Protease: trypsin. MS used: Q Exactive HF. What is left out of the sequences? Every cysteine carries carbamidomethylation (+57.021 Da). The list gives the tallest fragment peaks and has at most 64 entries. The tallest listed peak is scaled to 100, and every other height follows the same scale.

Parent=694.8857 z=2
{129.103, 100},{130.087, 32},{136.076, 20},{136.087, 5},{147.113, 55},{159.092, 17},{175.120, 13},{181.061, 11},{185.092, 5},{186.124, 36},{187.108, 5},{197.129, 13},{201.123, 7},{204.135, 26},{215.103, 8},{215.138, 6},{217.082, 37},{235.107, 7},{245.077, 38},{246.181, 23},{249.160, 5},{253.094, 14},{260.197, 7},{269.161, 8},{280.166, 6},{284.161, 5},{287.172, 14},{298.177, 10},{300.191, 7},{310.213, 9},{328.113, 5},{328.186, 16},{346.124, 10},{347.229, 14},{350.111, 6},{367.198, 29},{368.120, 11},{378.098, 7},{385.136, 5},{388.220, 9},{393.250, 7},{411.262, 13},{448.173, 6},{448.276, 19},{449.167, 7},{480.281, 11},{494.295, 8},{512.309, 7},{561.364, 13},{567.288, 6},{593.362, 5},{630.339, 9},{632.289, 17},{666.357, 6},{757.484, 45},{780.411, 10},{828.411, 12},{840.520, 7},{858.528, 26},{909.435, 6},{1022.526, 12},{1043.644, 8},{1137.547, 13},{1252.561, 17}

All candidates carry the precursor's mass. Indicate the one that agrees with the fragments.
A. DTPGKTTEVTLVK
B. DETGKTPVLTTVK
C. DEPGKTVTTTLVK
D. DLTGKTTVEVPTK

The answer is B. For the b and y ions, the match counts are 3 for A, 12 for B, 5 for C and 1 for D.

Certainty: 99%
Peaks accounted for: 129.103 [y1-18], 147.113 [y1], 757.484 [y7], 245.077 [b2], 217.082 [a2], 130.087 [y1-17], 858.528 [y8], 246.181 [y2], 448.276 [y4], 632.289 [b6], 287.172 [TGK internal], 347.229 [y3], 411.262 [TPVL internal], 561.364 [y5], 828.411 [b8], 346.124 [b3], 298.177 [TPV internal], 310.213 [PVL internal], 388.220 [TGKT internal], 269.161 [TGK-18 internal], 1043.644 [y10], 512.309 [PVLTT internal], 840.520 [y8-18], 280.166 [TPV-18 internal], 328.113 [b3-18], 385.136 [b4-18]